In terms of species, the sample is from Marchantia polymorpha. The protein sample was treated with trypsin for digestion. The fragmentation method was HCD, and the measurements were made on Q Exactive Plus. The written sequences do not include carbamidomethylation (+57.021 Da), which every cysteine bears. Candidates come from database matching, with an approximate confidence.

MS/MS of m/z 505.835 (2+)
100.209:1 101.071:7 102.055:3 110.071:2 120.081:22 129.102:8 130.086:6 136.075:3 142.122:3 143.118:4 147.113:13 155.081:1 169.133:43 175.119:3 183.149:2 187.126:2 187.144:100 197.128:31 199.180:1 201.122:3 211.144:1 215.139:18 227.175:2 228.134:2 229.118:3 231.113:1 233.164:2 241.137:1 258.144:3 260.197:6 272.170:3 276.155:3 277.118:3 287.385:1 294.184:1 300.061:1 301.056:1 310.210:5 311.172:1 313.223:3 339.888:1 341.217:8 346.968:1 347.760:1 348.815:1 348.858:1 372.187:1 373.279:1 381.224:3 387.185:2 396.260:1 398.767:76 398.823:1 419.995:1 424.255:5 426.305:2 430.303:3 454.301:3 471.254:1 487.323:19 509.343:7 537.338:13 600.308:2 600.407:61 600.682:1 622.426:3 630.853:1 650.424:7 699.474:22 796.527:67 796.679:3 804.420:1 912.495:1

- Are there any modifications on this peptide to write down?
  None.

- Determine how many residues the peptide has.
  10 residues in total.

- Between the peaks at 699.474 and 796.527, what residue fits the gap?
  The interval measures 97.053 and matches proline (P), residue mass 97.053.

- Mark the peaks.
    147.113 y1
  260.197 y2
  373.279 y3
  430.303 y4
  487.323 y5
  600.407 y6
  699.474 y7
  796.527 y8
  398.767 y8^2
  215.139 b2
  129.102 y1-H2O
  130.086 y1-NH3
  197.128 b2-H2O
  294.184 b3-H2O
  187.144 a2
  183.149 internal IP-CO
  199.180 internal LL-CO
  211.144 internal IP
  227.175 internal LL
  228.134 internal IGG
  310.210 internal IPV
  341.217 internal IGGL
  424.255 internal PVIGG
  537.338 internal PVIGGL

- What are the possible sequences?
  #1 TIPVIGGLLK	confident